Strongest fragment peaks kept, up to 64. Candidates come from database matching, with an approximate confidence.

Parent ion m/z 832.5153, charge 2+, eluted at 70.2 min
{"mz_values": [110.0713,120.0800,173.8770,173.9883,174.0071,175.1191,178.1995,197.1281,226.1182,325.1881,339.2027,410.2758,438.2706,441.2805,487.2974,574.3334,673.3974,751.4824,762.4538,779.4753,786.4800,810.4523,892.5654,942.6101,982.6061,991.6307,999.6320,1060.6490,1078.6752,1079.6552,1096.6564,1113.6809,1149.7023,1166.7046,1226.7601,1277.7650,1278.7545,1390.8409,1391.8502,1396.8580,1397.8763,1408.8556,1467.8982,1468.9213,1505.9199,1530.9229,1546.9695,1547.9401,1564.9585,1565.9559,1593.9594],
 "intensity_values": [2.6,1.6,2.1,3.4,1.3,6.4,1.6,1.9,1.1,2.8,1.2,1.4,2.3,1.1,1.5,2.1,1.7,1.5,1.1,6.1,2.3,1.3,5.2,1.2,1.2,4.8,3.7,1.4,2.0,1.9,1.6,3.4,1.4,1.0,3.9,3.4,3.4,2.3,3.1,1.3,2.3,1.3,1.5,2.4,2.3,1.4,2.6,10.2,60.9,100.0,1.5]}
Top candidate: [+28.0313]-APAGILNGK[+28.0313]LVSAQIR (90%)
Modifications: dimethylation on the N-terminus and dimethylation on K9
Calculated mass: 1663.0145 Da
Explained intensity: 78%
Bonds covered: 13 of 15
Order not shown by the fragments: A13-I15
Annotated peaks:
y15 iso1	1565.9559
y15	1564.9585
y15-NH3	1547.9401
y1	175.1191
b10	991.6307
y11	1226.7601
y9	999.6320
y10	1113.6809
b4	325.1881
b5	438.2706
y7	786.4800
y5	574.3334
b2	197.1281
y6	673.3974
y10-NH3	1096.6564
y4	487.2974
y14	1467.8982
a5	410.2758
y13	1396.8580
y9-NH3	982.6061
y8	942.6101
internal PAGI	339.2027
internal LNGK[+28.0313]	441.2805
internal PAG	226.1182

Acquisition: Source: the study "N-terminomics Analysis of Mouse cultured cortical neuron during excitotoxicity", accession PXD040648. Species sampled: Mus musculus. Sample details: strain: C57BL/6; material: primary cortical neurons (embryonic, 7 days in vitro); medium: neurobasal medium with B27; extract: N-terminal peptide enrichment (TAILS); fraction: fraction 2. Enzyme used for proteolysis: trypsin. The spectra come from LTQ Orbitrap, and fragmentation was by HCD.